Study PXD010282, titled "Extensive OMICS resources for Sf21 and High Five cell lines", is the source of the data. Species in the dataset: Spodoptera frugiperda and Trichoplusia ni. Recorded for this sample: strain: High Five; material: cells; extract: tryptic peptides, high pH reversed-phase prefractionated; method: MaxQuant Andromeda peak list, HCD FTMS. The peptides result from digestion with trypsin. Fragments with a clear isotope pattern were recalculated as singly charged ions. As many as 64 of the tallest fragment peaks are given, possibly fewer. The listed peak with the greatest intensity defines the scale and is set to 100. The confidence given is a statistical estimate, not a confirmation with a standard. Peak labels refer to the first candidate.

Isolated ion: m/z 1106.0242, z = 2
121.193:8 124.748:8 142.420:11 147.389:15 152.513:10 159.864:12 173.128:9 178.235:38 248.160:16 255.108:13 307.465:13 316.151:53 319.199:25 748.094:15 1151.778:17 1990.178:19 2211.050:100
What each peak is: 2211.050 -> precursor+, 316.151 -> b3+, 319.199 -> y3+, 248.160 -> y2+, 173.128 -> a2+
Candidate peptides:
#1 SIDVNANSANKDEYEEIATK | weak
Observed mass: 2210.034 Da